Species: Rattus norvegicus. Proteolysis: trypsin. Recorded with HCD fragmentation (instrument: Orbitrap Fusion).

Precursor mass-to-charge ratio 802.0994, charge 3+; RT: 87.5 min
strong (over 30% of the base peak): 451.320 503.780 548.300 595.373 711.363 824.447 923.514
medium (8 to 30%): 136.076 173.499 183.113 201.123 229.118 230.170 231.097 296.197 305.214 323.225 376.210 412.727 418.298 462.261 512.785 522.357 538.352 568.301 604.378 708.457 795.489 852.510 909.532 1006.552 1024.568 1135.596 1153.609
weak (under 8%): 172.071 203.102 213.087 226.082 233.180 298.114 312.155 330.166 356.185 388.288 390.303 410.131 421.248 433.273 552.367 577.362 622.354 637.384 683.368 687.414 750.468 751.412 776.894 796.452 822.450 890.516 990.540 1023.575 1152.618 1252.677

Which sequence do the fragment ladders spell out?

Precursor m/z 802.0994, charge 3+, neutral mass 2403.276 Da.

With water plus a proton (19.018) as the starting point, the y ladder from the C-terminus reads:
y1 451.320: +432.302 = K(+304.21)
y2 538.352: +87.032 = S
y3 595.373: +57.021 = G
y4 708.457: +113.084 = L/I
y5 795.489: +87.032 = S
y6 852.510: +57.021 = G
y7 909.532: +57.022 = G
y8 1023.575: +114.043 = N
y9 1152.618: +129.043 = E
Between the last y ion and the whole peptide (MH+): 1251.67 = unidentified residues

b ions read from the N-terminal end; the starting point is a proton (1.007):
b(n) 433.273: +432.266 = maybe Q, or A + G, after taking off the terminal +304.21; order not shown
b(n) 548.300: +115.027 = D
b(n) 711.363: +163.063 = Y
b(n) 824.447: +113.084 = L/I
b(n) 923.514: +99.067 = V
b(n) 1024.568: +101.054 = T
b(n) 1153.609: +129.041 = E
b(n) 1252.677: +99.068 = V

Combined: <gap 432.266>DYLVTEVENGGSLGSK(+304.21). These steps give only the mass of each gap. Any L could be I.

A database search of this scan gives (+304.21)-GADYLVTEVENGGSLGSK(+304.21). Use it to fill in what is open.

432.266 = (+304.21)-GA (calculated 432.266)
Calculated mass 2403.278 Da; observed 2403.276 Da.

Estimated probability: 99%
Peak labels: 136.076 imm(Y), 172.071 int NG, 183.113 int VT-H2O, 201.123 int VT, 203.102 int TE-CO, 213.087 int TE-H2O, 229.118 int EV, 231.097 int TE, 305.214 whole tag, 312.155 int VTE-H2O, 330.166 int VTE, 433.273 b2, 451.320 y1, 503.780 y8-NH3(2+), 538.352 y2, 548.300 b3, 568.301 y9-NH3(2+), 577.362 y3-H2O, 595.373 y3, 683.368 a4, 708.457 y4, 711.363 b4, 795.489 y5, 796.452 a5, 824.447 b5, 852.510 y6, 909.532 y7, 923.514 b6, 1006.552 b7-H2O, 1023.575 y8, 1024.568 b7, 1135.596 b8-H2O, 1152.618 y9, 1153.609 b8, 1252.677 b9